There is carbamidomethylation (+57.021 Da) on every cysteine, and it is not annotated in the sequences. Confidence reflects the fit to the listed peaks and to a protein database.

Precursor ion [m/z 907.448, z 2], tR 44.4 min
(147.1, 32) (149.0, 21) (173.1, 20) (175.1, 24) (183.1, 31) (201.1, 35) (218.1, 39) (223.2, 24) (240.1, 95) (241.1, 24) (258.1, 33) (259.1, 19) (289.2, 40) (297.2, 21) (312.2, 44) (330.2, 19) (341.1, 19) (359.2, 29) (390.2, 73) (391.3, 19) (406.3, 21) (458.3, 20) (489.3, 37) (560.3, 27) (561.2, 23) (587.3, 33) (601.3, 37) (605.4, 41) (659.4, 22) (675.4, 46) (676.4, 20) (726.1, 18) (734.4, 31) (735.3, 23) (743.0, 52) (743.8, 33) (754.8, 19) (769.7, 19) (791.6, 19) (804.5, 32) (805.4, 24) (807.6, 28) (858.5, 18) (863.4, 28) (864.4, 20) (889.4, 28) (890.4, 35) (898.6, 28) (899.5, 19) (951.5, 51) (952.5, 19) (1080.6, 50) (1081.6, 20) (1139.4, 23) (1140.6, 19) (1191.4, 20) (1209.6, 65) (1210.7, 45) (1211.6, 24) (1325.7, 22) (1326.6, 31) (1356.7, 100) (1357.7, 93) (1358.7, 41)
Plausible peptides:
1. VTEKFEEFEGEVTAAK | 99%
Mods: none
Monoisotopic mass: 1812.8782 Da
Matched intensity: 59%
Bond coverage: 13 of 15
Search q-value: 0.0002
Neutral mass: 1812.881 Da
Order not shown by the fragments: V1-T2, G10-E11
Fragment assignments:
y1	147.1
y2	218.1
y3	289.2
y4	390.2
y5	489.3
y7	675.4
y8	804.5
y9	951.5
y10	1080.6
y11	1209.6
y12	1356.7
y13(2+)	743.0
y14(2+)	807.6
b2	201.1
b3	330.2
b4	458.3
b5	605.4
b6	734.4
b7	863.4
b9	1139.4
b11	1325.7
b2-H2O	183.1
b3-H2O	312.2
b5-H2O	587.3
a2	173.1
parent-H2O(2+)	898.6
y4 M+1	391.3
y7 M+1	676.4
y9 M+1	952.5
y10 M+1	1081.6
y11 M+1	1210.7
y12 M+1	1357.7

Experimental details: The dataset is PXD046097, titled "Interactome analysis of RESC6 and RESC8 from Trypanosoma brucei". The biological material was derived from Trypanosoma brucei. Recorded for this sample: strain: procyclic form 29-13; material: mitochondrial extract; extract: streptavidin pulldown of biotinylated proteins; genotype: RESC6-TurboID, RESC14 RNAi. Proteolytic enzyme: trypsin. Instrument = Orbitrap Fusion Lumos; fragmentation = HCD. Low-resolution MS/MS; allow 0.5 m/z on fragment masses.